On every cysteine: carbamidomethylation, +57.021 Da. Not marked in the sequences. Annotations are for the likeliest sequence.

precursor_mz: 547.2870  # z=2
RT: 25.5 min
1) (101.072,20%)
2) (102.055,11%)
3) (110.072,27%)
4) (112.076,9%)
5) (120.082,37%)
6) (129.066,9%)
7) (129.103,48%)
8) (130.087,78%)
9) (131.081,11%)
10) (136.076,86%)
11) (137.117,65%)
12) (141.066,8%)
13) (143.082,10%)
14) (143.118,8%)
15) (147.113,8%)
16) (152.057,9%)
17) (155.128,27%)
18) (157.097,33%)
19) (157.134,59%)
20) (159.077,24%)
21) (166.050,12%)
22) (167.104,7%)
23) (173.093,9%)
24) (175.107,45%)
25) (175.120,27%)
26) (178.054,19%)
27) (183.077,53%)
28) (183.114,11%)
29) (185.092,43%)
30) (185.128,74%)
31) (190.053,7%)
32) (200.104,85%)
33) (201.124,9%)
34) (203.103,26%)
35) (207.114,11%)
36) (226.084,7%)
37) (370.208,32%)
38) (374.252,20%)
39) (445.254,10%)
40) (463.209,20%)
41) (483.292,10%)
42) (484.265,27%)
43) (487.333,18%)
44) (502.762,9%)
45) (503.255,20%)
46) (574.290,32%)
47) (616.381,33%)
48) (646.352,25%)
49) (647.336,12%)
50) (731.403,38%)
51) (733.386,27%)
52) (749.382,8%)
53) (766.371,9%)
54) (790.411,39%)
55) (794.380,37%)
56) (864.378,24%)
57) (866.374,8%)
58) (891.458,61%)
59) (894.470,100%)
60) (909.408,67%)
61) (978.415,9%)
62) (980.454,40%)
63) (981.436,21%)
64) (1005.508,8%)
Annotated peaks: 147.113 -> y1 +K; 374.252 -> y3 +AR; 487.333 -> y4 +L; 616.381 -> y5 +E; 731.403 -> y6 +D; 894.470 -> y7 +Y; 200.104 -> b2 +AQ; 129.103 -> y1-H2O; 130.087 -> y1-NH3; 1005.508 -> y8-NH3; 502.762 -> y8-H2O^2; 503.255 -> y8-NH3^2; 183.077 -> b2-NH3; 101.072 -> imm Q; 102.055 -> imm E; 136.076 -> imm Y
Interpretation: AQYDELARK - very strong, 99%
Modified residues: none; Molecular formula: C47H76N14O16; Monoisotopic mass: 1092.5564 Da; Share of listed intensity explained: 35%; Cleavages seen: 6 of 8; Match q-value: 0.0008; Measured neutral mass: 1092.559 Da; Order taken from the database: A1-Q2, A7-R8

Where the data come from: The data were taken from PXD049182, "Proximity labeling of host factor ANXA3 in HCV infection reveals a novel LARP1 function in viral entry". The study looks for host proteins near annexin A3 (ANXA3) in hepatitis C virus-infected hepatoma cells, using BioID2 proximity labeling with SILAC quantification. ANXA3-BioID2 or BioID2-only cells, HCV-infected or uninfected, were biotin-labeled. SILAC-labeled Huh7.5 cells, biotin labeling, streptavidin pull-down of mixed light/heavy lysates, SDS-PAGE and in-gel trypsin digestion; nanoAcquity C18 60 min gradient, Q Exactive DDA top15 HCD. Recorded for this sample: organism: Homo sapiens; hepatitis C virus; strain: Huh7.5; material: cell lysate streptavidin pull-down; extract: biotinylated proteins, streptavidin enrichment, in-gel trypsin digest. Protease used: trypsin. Instrument: Q Exactive; fragmentation: HCD.